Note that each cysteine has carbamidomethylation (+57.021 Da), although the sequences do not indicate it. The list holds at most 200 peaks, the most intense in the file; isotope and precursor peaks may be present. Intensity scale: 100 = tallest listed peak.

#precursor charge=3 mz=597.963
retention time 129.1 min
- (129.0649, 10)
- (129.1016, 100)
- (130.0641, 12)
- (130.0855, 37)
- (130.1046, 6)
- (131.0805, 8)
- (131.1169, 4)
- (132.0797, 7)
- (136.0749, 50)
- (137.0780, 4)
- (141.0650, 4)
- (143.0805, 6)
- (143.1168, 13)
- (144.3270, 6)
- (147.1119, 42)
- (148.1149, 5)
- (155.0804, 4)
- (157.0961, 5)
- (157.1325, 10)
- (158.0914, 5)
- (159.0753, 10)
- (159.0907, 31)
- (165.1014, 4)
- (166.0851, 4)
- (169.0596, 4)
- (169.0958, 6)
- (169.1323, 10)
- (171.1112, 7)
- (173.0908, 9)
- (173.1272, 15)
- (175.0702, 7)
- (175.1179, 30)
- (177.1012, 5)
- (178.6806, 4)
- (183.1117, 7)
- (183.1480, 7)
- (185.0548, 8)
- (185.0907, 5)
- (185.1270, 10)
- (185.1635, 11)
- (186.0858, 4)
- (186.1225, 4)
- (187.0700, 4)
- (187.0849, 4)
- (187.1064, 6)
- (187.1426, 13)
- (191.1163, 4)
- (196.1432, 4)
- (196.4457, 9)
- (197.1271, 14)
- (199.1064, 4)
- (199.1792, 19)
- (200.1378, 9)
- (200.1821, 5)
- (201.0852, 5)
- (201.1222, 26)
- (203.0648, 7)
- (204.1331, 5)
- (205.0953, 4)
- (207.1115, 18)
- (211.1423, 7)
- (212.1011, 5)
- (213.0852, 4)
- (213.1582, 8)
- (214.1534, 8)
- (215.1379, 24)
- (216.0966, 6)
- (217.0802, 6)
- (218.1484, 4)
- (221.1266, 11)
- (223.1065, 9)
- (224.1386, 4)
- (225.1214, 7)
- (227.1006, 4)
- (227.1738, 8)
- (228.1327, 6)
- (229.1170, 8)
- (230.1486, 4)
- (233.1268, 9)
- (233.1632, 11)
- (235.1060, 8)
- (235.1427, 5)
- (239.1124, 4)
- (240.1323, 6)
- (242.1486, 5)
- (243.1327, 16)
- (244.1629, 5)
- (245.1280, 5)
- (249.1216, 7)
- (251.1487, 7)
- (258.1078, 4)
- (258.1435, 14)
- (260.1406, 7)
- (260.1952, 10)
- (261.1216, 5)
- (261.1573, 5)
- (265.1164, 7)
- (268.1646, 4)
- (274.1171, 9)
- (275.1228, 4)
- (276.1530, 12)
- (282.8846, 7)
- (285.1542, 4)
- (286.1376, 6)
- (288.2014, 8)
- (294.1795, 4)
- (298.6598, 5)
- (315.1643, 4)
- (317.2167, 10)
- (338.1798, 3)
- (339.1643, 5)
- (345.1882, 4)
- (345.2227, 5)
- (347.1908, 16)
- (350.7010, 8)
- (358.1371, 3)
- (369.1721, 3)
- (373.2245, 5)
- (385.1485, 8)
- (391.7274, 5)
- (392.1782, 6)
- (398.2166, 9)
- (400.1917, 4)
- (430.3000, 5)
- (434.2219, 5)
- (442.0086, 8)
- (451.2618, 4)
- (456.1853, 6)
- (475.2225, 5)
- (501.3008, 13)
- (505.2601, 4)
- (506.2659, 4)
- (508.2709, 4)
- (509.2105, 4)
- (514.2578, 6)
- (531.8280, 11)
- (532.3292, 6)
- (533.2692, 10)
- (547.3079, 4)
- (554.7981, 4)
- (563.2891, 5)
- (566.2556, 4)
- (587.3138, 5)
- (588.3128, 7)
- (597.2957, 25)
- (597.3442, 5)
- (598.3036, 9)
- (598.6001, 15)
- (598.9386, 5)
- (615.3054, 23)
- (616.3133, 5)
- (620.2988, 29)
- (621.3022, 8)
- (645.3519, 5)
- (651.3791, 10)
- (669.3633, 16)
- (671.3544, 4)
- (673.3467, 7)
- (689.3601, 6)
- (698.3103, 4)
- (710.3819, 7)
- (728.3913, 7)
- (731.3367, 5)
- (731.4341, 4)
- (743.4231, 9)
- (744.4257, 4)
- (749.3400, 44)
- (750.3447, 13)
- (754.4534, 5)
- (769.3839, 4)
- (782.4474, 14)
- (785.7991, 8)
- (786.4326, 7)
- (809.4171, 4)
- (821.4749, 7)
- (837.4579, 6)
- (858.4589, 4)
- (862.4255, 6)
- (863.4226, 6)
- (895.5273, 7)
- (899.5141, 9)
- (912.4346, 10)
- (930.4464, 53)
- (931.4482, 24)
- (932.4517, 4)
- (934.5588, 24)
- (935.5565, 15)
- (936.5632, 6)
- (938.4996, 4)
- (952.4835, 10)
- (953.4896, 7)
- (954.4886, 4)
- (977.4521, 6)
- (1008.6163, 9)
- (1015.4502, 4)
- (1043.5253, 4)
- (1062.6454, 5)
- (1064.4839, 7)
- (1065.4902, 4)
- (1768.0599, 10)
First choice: EIRDTLSDIESWAEK
Estimated confidence: 0.99
Calculated mass: 1790.8687 Da; Bonds covered: 12 of 14; Source protein: Myoferlin (MYOF, A0A671TXH1); Residues: 741-755; Species: Sparus aurata; Neutral mass: 1790.867 Da; Stretches of unproven order: E1-I2, R3-D4
Ion assignments:
- y1-H2O, 129.1016
- y1-NH3, 130.0855
- y1-H2O 13C, 130.1046
- y1, 147.1119
- y1 13C, 148.1149
- immonium W, 159.0907
- b3-H2O++, 191.1163
- a2, 215.1379
- b2-H2O, 225.1214
- b2, 243.1327
- b4-NH3++, 249.1216
- y2-H2O, 258.1435
- y2, 276.1530
- y3, 347.1908
- b4, 514.2578
- y4, 533.2692
- a5, 587.3138
- b5, 615.3054
- b5 13C, 616.3133
- y5, 620.2988
- y5 13C, 621.3022
- b6-H2O, 710.3819
- b6, 728.3913
- y6-H2O, 731.3367
- y6, 749.3400
- y6 13C, 750.3447
- y7, 862.4255
- y7 13C, 863.4226
- b8-H2O, 912.4346
- b8, 930.4464
- b8 13C, 931.4482
- b8 13C2, 932.4517
- y8, 977.4521
- b9, 1043.5253
- y9, 1064.4839
- y9 13C, 1065.4902

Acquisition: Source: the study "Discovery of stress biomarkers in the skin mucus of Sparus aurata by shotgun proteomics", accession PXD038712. The material is from Sparus aurata. Sample details: material: skin mucus; treatment: hypoxia. Digestion: trypsin. Instrument = Q Exactive.